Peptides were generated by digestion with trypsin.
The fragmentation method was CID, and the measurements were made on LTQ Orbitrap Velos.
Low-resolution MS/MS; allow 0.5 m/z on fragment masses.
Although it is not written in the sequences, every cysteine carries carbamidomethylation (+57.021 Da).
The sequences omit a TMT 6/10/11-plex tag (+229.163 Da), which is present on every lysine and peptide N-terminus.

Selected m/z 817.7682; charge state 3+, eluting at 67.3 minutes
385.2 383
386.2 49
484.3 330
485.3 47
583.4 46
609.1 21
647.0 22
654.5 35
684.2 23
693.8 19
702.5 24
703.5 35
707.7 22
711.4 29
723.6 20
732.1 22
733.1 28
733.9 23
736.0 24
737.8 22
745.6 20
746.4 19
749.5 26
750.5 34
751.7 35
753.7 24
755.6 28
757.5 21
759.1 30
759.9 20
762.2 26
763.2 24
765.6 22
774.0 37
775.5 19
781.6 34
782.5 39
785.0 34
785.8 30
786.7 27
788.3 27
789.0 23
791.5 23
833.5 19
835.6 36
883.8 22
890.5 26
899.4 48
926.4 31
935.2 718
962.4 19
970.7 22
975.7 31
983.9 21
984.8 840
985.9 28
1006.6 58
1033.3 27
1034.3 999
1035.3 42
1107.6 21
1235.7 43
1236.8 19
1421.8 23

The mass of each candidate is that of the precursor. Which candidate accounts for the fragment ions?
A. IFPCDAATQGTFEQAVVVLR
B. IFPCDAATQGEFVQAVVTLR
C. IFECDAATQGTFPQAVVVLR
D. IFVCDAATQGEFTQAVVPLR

Option D, IFVCDAATQGEFTQAVVPLR.

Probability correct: 0.99
Fragment assignments: y3 385.2 | y3 13C 386.2 | y4 484.3 | y4 13C 485.3 | y5 583.4 | b10++ 647.0 | y6 654.5 | b11++ 711.4 | b4 749.5 | y14++ 759.1 | y7 782.5 | b12++ 785.0 | b13++ 835.6 | b15++ 935.2 | b16++ 984.8 | b7 1006.6 | b17++ 1034.3 | b8 1107.6 | b9 1235.7 | b9 13C 1236.8 | b11 1421.8